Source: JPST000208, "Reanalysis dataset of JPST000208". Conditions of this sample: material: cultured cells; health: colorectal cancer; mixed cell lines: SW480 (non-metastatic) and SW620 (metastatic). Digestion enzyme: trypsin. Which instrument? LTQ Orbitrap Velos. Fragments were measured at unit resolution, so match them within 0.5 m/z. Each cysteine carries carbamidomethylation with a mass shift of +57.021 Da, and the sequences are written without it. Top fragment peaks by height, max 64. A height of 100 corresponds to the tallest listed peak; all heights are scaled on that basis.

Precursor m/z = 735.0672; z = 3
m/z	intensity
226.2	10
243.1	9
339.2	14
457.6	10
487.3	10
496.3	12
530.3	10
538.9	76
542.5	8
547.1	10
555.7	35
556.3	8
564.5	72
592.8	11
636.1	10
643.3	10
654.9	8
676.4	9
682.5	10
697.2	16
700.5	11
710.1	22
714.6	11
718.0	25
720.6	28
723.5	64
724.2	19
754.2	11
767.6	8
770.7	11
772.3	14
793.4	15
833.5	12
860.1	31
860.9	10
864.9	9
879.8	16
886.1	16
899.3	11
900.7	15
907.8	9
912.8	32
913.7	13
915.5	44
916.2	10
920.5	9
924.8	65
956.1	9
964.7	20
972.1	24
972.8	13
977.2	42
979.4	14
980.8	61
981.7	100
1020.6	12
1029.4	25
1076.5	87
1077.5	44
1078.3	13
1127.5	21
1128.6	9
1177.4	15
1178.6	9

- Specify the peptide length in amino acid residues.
  A total of 18 residues.

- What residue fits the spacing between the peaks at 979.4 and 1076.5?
  The difference is 97.1, which corresponds to proline (P), residue mass 97.1.

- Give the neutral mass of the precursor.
  A neutral mass of 2202.180 Da follows from (m/z − 1.00728) × 3.

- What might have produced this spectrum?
  NKLEGKDKLTPWEQFLEK (firm, 99%)

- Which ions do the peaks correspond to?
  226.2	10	b2-NH3
243.1	9	b2
339.2	14	b3-NH3
457.6	10	?
487.3	10	?
496.3	12	?
530.3	10	?
538.9	76	y8²⁺
542.5	8	?
547.1	10	?
555.7	35	?
556.3	8	?
564.5	72	b10²⁺
592.8	11	?
636.1	10	?
643.3	10	?
654.9	8	?
676.4	9	?
682.5	10	?
697.2	16	?
700.5	11	?
710.1	22	y11²⁺
714.6	11	?
718.0	25	?
720.6	28	?
723.5	64	?
724.2	19	?
754.2	11	?
767.6	8	y12²⁺
770.7	11	b13²⁺
772.3	14	?
793.4	15	y6
833.5	12	?
860.1	31	y14²⁺
860.9	10	?
864.9	9	?
879.8	16	?
886.1	16	?
899.3	11	?
900.7	15	?
907.8	9	b15²⁺
912.8	32	?
913.7	13	?
915.5	44	?
916.2	10	?
920.5	9	?
924.8	65	y15²⁺
956.1	9	?
964.7	20	b16²⁺
972.1	24	?
972.8	13	?
977.2	42	?
979.4	14	y7
980.8	61	y16²⁺
981.7	100	?
1020.6	12	?
1029.4	25	b17²⁺
1076.5	87	y8
1077.5	44	y8 iso1
1078.3	13	?
1127.5	21	b10
1128.6	9	b10 iso1
1177.4	15	y9
1178.6	9	y9 iso1